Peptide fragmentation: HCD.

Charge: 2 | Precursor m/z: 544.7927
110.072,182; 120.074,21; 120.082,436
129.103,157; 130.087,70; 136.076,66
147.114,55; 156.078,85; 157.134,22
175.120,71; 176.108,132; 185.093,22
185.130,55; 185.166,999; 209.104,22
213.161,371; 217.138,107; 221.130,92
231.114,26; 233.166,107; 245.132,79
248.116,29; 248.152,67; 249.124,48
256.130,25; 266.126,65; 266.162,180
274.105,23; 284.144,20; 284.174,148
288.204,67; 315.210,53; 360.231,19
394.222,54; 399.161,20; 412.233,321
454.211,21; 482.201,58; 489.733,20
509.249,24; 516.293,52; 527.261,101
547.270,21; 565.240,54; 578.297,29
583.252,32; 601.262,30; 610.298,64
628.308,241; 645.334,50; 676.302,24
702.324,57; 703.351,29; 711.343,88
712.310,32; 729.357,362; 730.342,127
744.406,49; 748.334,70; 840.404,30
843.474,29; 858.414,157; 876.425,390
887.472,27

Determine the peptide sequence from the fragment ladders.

Converting the precursor at m/z 544.7927 (2+) to neutral mass gives 1087.571 Da.

y fragments, read from the C-terminus, starting with one water and one proton (19.018):
y1 147.114: +128.096 = K
y2 284.174: +137.060 = H
y 412.233: +128.059 = possibly Q, or A + G
y 527.261: +115.028 = D
y 628.308: +101.047 = T
y 729.357: +101.049 = T
y 876.425: +147.068 = F
How far from the last y ion to MH+? 212.15 = possibly L/I + V

b ladder (N-terminus first), start = proton (1.007):
b2 213.161: +212.154 = possibly L/I + V
b3 360.231: +147.070 = F

What the steps support is (212.154 Da)FTTD(128.059 Da)HK; they leave the rest open.

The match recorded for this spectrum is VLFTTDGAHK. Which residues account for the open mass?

VL accounts for the 212.154 gap (calc. 212.152).
GA accounts for the 128.059 gap (calc. 128.059).
Whole peptide: calculated 1087.566 Da, measured 1087.571.

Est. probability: 99%
Peaks accounted for: 110.07 is imm. H | 120.08 is imm. F | 129.10 is y1-H2O | 130.09 is y1-NH3 | 147.11 is y1 | 185.17 is a2 | 209.10 is internal AH | 213.16 is b2 | 221.13 is internal FT-CO | 231.11 is internal FT-H2O | 249.12 is internal FT | 266.13 is internal GAH | 266.16 is y2-H2O | 274.11 is internal TDG | 284.17 is y2 | 360.23 is b3 | 394.22 is y4-H2O | 412.23 is y4 | 509.25 is y5-H2O | 527.26 is y5 | 610.30 is y6-H2O | 628.31 is y6 | 711.34 is y7-H2O | 729.36 is y7 | 858.41 is y8-H2O | 876.43 is y8